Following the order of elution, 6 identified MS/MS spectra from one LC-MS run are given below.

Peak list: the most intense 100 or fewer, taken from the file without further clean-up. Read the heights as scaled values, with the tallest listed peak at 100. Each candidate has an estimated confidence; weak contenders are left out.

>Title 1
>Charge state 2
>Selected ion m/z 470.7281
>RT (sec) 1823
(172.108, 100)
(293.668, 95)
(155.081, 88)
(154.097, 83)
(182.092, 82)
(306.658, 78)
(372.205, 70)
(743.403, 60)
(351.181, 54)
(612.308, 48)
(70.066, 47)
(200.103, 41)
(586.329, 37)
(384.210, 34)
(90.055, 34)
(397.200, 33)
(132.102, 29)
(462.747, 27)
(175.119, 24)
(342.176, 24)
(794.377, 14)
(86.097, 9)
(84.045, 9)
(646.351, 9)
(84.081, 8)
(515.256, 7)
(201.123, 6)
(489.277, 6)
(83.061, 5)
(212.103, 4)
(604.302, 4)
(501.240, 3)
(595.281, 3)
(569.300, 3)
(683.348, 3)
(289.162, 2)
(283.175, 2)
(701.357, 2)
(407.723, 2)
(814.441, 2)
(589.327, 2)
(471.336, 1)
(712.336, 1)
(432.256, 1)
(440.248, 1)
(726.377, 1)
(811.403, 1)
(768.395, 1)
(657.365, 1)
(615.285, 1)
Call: DLPNPDNR (prob. 90%)
Formula: C38H61N13O15 | Mass error: +0.7 ppm | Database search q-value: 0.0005 | Protein: Transcription factor 20 (Tcf20, Q9EPQ8)
Assigned peaks:
m/z 175.12: y1
m/z 289.16: y2
m/z 501.24: y4
m/z 615.29: y5
m/z 712.34: y6
m/z 201.12: a2
m/z 70.07: P immonium
m/z 86.10: L/I immonium

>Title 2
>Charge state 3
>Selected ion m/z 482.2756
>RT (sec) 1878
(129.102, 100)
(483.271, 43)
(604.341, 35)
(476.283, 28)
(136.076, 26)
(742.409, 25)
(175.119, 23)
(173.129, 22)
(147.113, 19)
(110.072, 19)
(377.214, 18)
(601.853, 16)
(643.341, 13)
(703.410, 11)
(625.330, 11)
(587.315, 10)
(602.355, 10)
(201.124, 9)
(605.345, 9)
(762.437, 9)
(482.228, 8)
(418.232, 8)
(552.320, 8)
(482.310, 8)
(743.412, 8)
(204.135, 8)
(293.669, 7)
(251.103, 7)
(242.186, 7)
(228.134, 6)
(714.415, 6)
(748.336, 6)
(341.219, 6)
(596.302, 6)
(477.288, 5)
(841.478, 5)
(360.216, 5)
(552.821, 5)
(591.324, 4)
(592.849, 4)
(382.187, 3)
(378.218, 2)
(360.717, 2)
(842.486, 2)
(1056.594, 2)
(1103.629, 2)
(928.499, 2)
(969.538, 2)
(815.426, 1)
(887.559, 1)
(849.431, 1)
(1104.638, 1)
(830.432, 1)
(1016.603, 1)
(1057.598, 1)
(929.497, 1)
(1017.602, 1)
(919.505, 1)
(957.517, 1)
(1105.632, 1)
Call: KPGSSVSVVQVTTR (prob. 90%)
Formula: C61H109N19O21 | Mass error: +0.3 ppm | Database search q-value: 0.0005 | Protein: RE1-silencing transcription factor (Rest, Q8VIG1)
Assigned peaks:
m/z 175.12: y1
m/z 377.21: y3
m/z 476.28: y4
m/z 604.34: y5
m/z 703.41: y6
m/z 643.34: b7
m/z 742.41: b8
m/z 841.48: b9
m/z 969.54: b10
m/z 587.32: y5-17
m/z 293.67: y5-18(2+)
m/z 625.33: b7-18
m/z 714.42: a8
m/z 378.22: y3 isotope
m/z 477.29: y4 isotope
m/z 605.35: y5 isotope
m/z 743.41: b8 isotope
m/z 842.49: b9 isotope

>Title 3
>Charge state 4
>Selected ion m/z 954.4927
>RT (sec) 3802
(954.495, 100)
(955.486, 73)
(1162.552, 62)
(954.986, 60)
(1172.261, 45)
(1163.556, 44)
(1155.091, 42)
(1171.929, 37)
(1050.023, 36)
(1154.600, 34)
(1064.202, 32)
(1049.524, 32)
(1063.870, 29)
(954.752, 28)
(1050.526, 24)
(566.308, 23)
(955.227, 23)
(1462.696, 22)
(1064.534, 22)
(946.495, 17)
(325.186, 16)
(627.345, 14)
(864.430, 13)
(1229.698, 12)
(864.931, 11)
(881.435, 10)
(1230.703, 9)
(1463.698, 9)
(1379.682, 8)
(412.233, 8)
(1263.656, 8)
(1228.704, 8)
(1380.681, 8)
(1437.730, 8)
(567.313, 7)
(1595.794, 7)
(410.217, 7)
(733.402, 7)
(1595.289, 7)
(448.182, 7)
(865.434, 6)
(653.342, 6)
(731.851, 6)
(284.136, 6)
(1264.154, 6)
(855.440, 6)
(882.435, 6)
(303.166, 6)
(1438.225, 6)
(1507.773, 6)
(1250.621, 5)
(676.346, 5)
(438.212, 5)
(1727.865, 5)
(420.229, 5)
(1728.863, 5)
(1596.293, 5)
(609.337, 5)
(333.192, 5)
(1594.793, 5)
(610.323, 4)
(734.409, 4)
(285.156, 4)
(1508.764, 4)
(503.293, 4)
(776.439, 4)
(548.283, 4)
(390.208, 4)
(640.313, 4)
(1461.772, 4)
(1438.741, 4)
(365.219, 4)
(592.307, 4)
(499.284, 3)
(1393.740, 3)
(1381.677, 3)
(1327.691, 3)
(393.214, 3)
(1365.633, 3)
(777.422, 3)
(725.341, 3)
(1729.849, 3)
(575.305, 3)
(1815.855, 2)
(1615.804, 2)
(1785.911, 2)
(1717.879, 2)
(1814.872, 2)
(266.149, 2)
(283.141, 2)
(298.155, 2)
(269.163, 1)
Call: SSKPVQPMSPGPWKPIPSVSPGPWKPAPSMSTASWK (prob. 90%)
Formula: C176H268N44O47S2 | Mass error: +1.1 ppm | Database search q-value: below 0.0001 | Protein: Chromosome alignment-maintaining phosphoprotein 1 (Champ1, Q8K327)
Assigned peaks:
m/z 333.19: y2
m/z 420.23: y3
m/z 592.31: y5
m/z 1162.55: y11
m/z 1727.87: y16
m/z 864.43: y16(2+)
m/z 1814.87: y17
m/z 1049.52: y20(2+)
m/z 1154.60: y22(2+)
m/z 1594.79: y30(2+)
m/z 303.17: b3
m/z 499.28: b5
m/z 627.35: b6
m/z 855.44: b8
m/z 1379.68: b13
m/z 1507.77: b14
m/z 285.16: b3-18
m/z 609.34: b6-18
m/z 610.32: b6-17
m/z 954.50: p(4+)
m/z 266.15: int. PAP
m/z 325.19: int. PVQ
m/z 412.23: int. PWK
m/z 438.21: int. PGPW
m/z 566.31: int. PGPWK
m/z 640.31: int. PVQPMS
m/z 567.31: int. PGPWK isotope
m/z 864.93: y16(2+) isotope
m/z 865.43: y16(2+) 2nd isotope
m/z 954.75: p(4+) isotope
m/z 1050.02: y20(2+) isotope
m/z 1050.53: y20(2+) 2nd isotope
m/z 1155.09: y22(2+) isotope
m/z 1163.56: y11 isotope
m/z 1380.68: b13 isotope
m/z 1381.68: b13 2nd isotope
m/z 1508.76: b14 isotope
m/z 1595.29: y30(2+) isotope
m/z 1595.79: y30(2+) 2nd isotope
m/z 1596.29: y30(2+) 3rd isotope
m/z 1728.86: y16 isotope

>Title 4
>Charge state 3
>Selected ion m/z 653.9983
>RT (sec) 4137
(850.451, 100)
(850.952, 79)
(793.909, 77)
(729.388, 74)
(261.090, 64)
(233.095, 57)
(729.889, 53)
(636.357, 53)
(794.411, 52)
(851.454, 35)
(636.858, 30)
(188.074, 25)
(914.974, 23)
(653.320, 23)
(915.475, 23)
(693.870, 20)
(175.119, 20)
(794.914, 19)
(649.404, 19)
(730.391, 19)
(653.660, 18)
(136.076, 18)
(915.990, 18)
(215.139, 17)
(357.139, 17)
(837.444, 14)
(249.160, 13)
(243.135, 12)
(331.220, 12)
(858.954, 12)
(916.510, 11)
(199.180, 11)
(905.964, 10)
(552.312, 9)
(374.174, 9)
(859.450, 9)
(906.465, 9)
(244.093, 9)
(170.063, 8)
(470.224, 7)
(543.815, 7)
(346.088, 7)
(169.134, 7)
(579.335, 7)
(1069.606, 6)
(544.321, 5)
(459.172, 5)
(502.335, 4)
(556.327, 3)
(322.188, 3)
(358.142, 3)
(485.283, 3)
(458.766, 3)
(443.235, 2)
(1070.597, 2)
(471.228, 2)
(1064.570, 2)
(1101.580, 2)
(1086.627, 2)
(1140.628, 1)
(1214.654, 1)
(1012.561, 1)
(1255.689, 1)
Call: MELEADNAGITEILERR (prob. 99%)
Formula: C81H138N24O30S | Mass error: -0.0 ppm | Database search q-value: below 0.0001 | Protein: Inhibitor of growth protein 3 (Ing3, Q8VEK6)
Assigned peaks:
m/z 175.12: y1
m/z 331.22: y2
m/z 458.77: y7(2+)
m/z 1086.63: y9
m/z 543.82: y9(2+)
m/z 579.34: y10(2+)
m/z 636.36: y11(2+)
m/z 693.87: y12(2+)
m/z 729.39: y13(2+)
m/z 793.91: y14(2+)
m/z 850.45: y15(2+)
m/z 914.97: y16(2+)
m/z 261.09: b2
m/z 374.17: b3
m/z 443.24: y3-17
m/z 1069.61: y9-17
m/z 1140.63: y10-17
m/z 905.96: y16-18(2+)
m/z 233.10: a2
m/z 215.14: int. IT
m/z 243.14: int. EL
m/z 544.32: y9(2+) isotope
m/z 636.86: y11(2+) isotope
m/z 729.89: y13(2+) isotope
m/z 730.39: y13(2+) 2nd isotope
m/z 794.41: y14(2+) isotope
m/z 794.91: y14(2+) 2nd isotope
m/z 850.95: y15(2+) isotope
m/z 851.45: y15(2+) 2nd isotope
m/z 906.47: y16-18(2+) isotope
m/z 915.48: y16(2+) isotope

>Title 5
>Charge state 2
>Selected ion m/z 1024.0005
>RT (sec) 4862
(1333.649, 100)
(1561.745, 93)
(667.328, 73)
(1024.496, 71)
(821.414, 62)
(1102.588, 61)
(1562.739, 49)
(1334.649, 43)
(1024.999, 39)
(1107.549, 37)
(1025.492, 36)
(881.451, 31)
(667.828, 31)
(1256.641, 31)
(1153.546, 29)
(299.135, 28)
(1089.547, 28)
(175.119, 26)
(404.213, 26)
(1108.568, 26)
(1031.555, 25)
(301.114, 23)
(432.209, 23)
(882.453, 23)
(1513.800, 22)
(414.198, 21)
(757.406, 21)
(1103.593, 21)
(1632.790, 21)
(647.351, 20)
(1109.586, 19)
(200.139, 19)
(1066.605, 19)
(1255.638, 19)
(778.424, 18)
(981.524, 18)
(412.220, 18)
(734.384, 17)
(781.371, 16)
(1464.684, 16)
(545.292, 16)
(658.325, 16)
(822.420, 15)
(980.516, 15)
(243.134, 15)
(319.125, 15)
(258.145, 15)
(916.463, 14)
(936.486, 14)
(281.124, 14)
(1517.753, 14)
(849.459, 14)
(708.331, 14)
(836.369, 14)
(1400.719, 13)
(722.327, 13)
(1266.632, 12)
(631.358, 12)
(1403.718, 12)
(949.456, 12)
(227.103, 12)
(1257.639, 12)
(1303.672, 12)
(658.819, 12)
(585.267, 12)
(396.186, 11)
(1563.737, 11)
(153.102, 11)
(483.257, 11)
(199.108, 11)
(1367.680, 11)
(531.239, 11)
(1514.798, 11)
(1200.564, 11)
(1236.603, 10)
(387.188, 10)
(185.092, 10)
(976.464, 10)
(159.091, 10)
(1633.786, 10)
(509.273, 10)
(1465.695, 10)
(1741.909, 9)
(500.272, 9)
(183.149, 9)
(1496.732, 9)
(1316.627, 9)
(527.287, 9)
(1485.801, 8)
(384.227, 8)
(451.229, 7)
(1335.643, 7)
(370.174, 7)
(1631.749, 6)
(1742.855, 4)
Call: SEAKDNFFQVFSPVFER (prob. 90%)
Formula: C95H135N23O28 | Mass error: +0.9 ppm | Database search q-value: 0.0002 | Protein: DnaJ homolog subfamily C member 2 (Dnajc2, P54103)
Assigned peaks:
m/z 175.12: y1
m/z 451.23: y3
m/z 647.35: y5
m/z 734.38: y6
m/z 881.45: y7
m/z 980.52: y8
m/z 1108.57: y9
m/z 1255.64: y10
m/z 531.24: b5
m/z 1742.86: y14-17
m/z 882.45: y7 isotope
m/z 981.52: y8 isotope
Probable co-eluting peptide: SSSGLLEWDSKSDALETLGFLNHYQM[+15.9949]K (3+), giving b4 319.13, b5 432.21, b6 545.29, y4 585.27, y5 722.33, y6 836.37, y7 949.46, y9 1153.55, y10 1266.63, y11 1367.68

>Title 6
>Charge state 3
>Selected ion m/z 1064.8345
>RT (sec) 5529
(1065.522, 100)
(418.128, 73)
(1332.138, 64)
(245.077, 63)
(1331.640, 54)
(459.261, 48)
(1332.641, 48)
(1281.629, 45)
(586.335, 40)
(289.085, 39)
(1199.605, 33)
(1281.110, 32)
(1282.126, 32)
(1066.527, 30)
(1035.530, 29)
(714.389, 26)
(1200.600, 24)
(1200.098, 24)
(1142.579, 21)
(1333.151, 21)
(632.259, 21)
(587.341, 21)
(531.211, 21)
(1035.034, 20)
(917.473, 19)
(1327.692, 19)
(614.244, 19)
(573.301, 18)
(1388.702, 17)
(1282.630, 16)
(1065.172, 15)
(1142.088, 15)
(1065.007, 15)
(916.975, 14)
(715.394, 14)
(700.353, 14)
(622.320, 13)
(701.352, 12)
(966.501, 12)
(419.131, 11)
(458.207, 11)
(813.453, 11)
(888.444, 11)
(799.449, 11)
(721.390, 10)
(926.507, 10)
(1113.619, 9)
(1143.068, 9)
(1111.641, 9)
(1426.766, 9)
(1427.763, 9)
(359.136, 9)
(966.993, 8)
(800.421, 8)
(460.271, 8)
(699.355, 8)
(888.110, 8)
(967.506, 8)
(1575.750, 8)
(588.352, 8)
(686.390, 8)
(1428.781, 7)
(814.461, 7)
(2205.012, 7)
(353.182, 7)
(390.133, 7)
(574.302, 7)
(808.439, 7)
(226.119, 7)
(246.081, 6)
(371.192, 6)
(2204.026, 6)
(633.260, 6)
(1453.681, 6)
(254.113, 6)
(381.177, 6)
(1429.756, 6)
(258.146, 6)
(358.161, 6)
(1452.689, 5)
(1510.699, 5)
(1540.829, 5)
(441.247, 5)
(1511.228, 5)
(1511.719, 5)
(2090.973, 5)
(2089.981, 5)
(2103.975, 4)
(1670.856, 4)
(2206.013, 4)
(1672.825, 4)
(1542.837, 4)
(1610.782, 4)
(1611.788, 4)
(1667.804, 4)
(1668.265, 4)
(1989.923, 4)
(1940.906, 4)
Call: [+42.0106]-MDELTYDDVHVNFTREEWALLNPSQK (prob. 90%)
Formula: C141H210N36O47S | Mass error: -1.7 ppm | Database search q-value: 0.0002 | Protein: RIKEN cDNA A630089N07 gene (A630089N07Rik, A0A338P6D3)
Assigned peaks:
m/z 459.26: y4
m/z 573.30: y5
m/z 686.39: y6
m/z 916.98: y15(2+)
m/z 966.50: y16(2+)
m/z 1035.03: y17(2+)
m/z 1142.09: y19(2+)
m/z 1199.61: y20(2+)
m/z 1281.11: y21(2+)
m/z 1331.64: y22(2+)
m/z 1452.69: y24(2+)
m/z 289.09: b2
m/z 418.13: b3
m/z 531.21: b4
m/z 632.26: b5
m/z 258.15: y2-17
m/z 441.25: y4-18
m/z 614.24: b5-18
m/z 390.13: a3
m/z 245.08: int. DE
m/z 358.16: int. DEL
m/z 246.08: int. DE isotope
m/z 419.13: b3 isotope
m/z 574.30: y5 isotope
m/z 633.26: b5 isotope
m/z 917.47: y15(2+) isotope
m/z 1035.53: y17(2+) isotope
m/z 1200.10: y20(2+) isotope
m/z 1200.60: y20(2+) 2nd isotope
m/z 1332.14: y22(2+) isotope
m/z 1332.64: y22(2+) 2nd isotope
m/z 1333.15: y22(2+) 3rd isotope

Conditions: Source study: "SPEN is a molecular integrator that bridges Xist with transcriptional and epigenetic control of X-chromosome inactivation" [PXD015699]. Species sampled: Mus musculus. Sample conditions: material: nuclear extract; extract: GFP-trap immunoprecipitate. Cleavage enzyme: trypsin. The measurements used Q Exactive HF-X as the mass spectrometer and HCD for fragmentation.